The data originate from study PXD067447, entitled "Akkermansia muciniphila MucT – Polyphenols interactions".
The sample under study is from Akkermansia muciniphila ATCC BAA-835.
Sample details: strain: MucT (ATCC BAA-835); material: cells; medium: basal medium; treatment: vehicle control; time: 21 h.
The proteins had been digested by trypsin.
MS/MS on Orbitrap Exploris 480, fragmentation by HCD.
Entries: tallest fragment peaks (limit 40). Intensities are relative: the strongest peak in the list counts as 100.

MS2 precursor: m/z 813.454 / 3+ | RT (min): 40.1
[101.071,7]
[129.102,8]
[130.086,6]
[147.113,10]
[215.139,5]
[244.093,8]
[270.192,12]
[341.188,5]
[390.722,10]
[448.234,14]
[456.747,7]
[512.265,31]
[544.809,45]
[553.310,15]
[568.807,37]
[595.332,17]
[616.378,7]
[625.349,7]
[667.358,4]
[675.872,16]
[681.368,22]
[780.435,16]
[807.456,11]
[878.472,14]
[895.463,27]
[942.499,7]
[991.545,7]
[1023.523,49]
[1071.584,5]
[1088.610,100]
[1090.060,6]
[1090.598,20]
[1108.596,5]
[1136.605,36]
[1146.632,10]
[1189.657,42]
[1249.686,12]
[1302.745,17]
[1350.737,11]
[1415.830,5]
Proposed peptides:
  RIPADQVDQLLTPIFDREAIK: 99%
Modifications: none | Formula: C109H180N30O33 | Bonds covered: 12 of 20 | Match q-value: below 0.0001 | Protein match: Pyruvate, phosphate dikinase (Amuc_1974, B2UNS1) | Position in protein: 391-411 | Order taken from the database: R1-I2, P3-D5, P13-I14, F15-D16, R17-I20
Peak labels:
101.071,Imm-Q
129.102,y1-H2O
130.086,y1-NH3
147.113,y1
215.139,internal-LT
244.093,internal-DQ
270.192,b2
341.188,b6++
390.722,b7++
448.234,b8++
512.265,b9++
544.809,y9++
553.310,b5
568.807,b10++
595.332,y10++
616.378,y5
625.349,b11++
667.358,b12-NH3++
675.872,b12++
681.368,b6
780.435,b7
807.456,precursor-H2O+++
878.472,y7
895.463,b8
1023.523,b9
1071.584,y9-NH3
1088.610,y9
1136.605,b10
1189.657,y10
1249.686,b11
1302.745,y11
1350.737,b12
1415.830,y12